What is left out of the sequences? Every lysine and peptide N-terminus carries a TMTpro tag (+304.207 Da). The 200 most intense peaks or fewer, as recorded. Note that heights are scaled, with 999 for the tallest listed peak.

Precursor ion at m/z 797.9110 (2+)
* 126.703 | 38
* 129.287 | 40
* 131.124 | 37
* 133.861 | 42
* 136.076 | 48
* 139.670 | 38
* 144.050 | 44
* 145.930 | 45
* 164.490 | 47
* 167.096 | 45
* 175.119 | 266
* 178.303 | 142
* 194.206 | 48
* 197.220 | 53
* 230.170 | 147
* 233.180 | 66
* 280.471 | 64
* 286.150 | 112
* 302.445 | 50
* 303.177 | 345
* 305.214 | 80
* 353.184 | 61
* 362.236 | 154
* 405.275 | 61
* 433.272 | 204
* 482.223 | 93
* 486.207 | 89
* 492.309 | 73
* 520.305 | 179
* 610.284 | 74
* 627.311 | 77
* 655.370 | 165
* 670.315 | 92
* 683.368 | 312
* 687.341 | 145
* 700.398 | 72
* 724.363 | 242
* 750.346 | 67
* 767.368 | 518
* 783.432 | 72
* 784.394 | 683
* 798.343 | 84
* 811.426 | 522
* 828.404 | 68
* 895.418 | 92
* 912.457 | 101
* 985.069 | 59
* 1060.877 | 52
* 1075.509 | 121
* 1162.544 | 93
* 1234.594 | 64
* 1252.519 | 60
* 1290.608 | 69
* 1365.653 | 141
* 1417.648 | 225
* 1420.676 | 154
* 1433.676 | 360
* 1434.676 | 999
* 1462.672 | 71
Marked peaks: 175.119 y1, 303.177 y2, 687.341 y6, 784.394 y7, 912.457 y8, 1075.509 y9, 1162.544 y10, 362.236 b1, 433.272 b2, 520.305 b3, 683.368 b4, 811.426 b5, 286.150 y2-NH3, 670.315 y6-NH3, 767.368 y7-NH3, 895.418 y8-NH3, 405.275 a2, 492.309 a3, 655.370 a4, 783.432 a5, 353.184 PPAS internal, 482.223 PPASE internal, 610.284 PPASEQ internal, 136.076 imm. Y, 305.214 tag ion
Ranked matches:
* GASYQPPASEQR [0.99]
Error: +0.2 ppm | Matched intensity: 55% | Cleavages seen: 8 of 11 | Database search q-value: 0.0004 | Source protein: CD5 antigen-like (Cd5l, Q9QWK4) | Position in protein: 79-90 | Organism: Mus musculus | Measured neutral mass: 1593.807 Da | Order not fixed by the main ion series: P7-E10

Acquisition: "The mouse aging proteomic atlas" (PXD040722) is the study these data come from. The specimen is from Mus musculus. Conditions of this sample: strain: C57BL/6J; genotype: wild type; mixed in run: ages 6, 15, 24 and 30 months. Digest: trypsin. Acquired on Orbitrap Fusion Lumos.